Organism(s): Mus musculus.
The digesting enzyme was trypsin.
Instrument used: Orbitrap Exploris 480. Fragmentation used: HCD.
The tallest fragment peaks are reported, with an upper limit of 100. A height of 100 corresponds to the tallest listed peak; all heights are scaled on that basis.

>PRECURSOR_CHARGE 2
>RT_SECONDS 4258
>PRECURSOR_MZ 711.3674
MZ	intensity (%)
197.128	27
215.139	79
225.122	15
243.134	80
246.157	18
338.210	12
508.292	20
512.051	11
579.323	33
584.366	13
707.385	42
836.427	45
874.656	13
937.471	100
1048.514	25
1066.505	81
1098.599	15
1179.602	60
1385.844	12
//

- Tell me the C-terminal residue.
  Arginine (R).

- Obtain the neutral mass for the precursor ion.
  Multiplying (m/z − 1.00728) by 2 gives a neutral mass of 1420.720 Da.

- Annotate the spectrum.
  m/z 215.139: a2
m/z 225.122: b2-H2O
m/z 243.134: b2
m/z 246.157: y2
m/z 338.210: b3-H2O
m/z 508.292: y4
m/z 579.323: y5
m/z 707.385: y6
m/z 836.427: y7
m/z 937.471: y8
m/z 1048.514: y9-H2O
m/z 1066.505: y9
m/z 1179.602: y10

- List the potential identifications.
  1) ELLETEQAYVAR 0.99

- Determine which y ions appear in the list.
  y2, y4, y5, y6, y7, y8, y9 and y10.

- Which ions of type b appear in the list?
  b2.

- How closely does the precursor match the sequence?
  The theoretical m/z is 711.3672, which gives an error of +0.3 ppm.